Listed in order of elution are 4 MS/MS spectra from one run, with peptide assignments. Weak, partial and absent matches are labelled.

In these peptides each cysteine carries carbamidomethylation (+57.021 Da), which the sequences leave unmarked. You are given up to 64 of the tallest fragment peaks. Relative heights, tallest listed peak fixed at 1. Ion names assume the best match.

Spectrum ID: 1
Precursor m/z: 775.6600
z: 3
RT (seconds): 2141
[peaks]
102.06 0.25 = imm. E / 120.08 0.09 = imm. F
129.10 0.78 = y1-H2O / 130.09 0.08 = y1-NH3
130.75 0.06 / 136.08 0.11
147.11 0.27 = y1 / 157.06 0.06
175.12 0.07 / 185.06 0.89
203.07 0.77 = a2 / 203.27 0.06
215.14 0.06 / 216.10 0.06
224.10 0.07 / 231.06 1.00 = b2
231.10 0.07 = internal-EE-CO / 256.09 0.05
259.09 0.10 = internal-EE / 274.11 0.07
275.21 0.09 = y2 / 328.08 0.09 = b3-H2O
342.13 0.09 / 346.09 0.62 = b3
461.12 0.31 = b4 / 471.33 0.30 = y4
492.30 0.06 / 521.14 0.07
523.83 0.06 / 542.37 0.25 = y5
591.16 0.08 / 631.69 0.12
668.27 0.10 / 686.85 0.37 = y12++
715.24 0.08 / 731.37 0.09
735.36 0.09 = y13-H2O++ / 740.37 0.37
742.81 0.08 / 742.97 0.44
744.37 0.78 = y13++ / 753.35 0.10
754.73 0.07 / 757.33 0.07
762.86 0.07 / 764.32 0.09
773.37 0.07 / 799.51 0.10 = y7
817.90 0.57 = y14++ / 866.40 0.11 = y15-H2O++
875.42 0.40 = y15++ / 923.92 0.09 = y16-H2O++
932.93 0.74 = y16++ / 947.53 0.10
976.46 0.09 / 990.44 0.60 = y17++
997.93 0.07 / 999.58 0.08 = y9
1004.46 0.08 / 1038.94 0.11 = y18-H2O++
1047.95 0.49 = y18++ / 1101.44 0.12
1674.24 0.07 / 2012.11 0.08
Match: DDDDDDFDDEEAEEKAPVKK
Conf.: 0.99
Alternatives: none in contention
Mods: none
Precursor error: +5.6 ppm

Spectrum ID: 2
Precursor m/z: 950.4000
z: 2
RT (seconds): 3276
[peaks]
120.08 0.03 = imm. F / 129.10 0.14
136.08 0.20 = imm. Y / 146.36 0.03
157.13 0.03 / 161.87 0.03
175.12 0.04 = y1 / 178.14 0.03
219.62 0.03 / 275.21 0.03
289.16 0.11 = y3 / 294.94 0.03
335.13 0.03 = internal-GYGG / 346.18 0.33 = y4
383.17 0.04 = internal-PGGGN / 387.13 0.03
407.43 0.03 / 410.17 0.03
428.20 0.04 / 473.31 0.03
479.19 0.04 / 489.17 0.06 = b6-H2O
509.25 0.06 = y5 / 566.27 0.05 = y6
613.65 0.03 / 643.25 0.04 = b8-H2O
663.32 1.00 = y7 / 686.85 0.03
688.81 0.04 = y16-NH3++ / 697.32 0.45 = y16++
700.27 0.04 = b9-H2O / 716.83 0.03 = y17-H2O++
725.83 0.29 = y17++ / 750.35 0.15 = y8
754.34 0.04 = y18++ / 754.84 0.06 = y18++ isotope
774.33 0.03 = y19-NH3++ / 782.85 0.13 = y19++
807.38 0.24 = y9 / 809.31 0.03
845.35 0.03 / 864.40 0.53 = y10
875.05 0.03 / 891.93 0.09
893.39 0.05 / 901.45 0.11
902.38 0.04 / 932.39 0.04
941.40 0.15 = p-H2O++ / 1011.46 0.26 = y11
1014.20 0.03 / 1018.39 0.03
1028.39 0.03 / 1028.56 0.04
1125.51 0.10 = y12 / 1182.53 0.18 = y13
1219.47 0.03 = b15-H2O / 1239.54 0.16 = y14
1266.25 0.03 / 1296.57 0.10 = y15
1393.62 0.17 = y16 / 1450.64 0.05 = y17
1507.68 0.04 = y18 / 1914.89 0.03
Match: N(deam)GYGGGPGGGNFGGSPGYGGGR
Conf.: 0.95
Alternatives: none in contention
Mods: deamidation on N1
Precursor error: -4.1 ppm

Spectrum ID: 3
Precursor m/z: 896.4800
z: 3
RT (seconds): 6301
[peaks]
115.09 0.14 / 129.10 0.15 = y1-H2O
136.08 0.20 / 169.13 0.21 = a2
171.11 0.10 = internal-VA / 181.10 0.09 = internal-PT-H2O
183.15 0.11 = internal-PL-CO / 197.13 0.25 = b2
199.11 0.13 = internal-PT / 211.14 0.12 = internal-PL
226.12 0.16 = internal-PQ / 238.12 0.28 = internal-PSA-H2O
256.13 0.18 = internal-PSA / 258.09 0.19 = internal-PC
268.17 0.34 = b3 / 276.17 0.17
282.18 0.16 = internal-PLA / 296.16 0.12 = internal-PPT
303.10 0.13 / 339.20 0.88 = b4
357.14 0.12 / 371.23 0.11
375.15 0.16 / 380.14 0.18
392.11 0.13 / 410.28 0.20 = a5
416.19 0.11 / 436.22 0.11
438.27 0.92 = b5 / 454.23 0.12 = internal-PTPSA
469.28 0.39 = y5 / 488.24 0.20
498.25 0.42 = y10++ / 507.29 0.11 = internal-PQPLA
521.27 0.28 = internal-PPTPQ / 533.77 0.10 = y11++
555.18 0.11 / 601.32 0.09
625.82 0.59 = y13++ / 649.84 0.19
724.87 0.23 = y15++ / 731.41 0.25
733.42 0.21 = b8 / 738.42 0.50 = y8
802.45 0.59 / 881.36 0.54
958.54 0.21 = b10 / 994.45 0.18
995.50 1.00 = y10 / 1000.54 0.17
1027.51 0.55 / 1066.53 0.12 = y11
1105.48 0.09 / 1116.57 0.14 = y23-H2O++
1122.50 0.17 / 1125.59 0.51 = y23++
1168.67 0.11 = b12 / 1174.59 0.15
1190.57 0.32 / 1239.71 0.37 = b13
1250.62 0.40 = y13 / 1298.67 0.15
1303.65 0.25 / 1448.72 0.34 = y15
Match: PVAAVPPTPQPLAPTPSAPCPATPAGPK
Conf.: 0.90
Alternatives: none in contention
Mods: only the fixed ones
Precursor error: +1.1 ppm

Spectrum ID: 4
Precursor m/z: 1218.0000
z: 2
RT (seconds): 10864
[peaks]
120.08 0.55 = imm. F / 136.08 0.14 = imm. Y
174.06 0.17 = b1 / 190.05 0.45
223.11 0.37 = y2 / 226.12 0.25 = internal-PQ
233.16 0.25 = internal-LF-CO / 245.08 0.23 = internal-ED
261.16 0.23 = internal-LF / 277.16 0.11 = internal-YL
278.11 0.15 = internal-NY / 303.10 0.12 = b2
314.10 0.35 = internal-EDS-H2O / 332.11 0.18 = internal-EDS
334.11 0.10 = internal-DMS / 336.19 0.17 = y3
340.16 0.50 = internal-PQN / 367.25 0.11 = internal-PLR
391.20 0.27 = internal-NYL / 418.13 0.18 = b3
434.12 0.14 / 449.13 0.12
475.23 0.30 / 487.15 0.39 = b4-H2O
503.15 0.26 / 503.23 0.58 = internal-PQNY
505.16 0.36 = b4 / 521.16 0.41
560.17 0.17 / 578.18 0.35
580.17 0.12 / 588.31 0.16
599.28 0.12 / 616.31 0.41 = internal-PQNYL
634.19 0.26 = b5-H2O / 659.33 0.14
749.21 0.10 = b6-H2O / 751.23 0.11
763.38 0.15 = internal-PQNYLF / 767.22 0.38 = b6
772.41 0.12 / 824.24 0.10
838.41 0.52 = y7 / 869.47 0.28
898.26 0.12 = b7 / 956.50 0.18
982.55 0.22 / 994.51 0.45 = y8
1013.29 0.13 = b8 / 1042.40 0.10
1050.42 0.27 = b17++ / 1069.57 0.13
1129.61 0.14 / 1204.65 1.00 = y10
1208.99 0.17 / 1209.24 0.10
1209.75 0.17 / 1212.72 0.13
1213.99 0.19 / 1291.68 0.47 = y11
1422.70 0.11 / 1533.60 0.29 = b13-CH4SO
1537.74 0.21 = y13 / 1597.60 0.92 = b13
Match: (ac)-MEDSM(ox)DMDMSPLRPQNYLFG
Conf.: 0.80
Alternatives: (ac)-M(ox)EDSMDMDMSPLRPQNYLFG (prob. 0.15)
The fragments leave the site open.

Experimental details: The sample comes from Homo sapiens. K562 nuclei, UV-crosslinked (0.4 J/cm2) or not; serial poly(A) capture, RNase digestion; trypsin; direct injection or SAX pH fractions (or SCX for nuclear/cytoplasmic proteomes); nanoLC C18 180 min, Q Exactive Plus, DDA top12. Sample details: strain: K562; material: nuclear fraction; extract: total protein; method: nanoLC-MS/MS Q Exactive Plus, data-dependent. MS/MS fragmentation: HCD.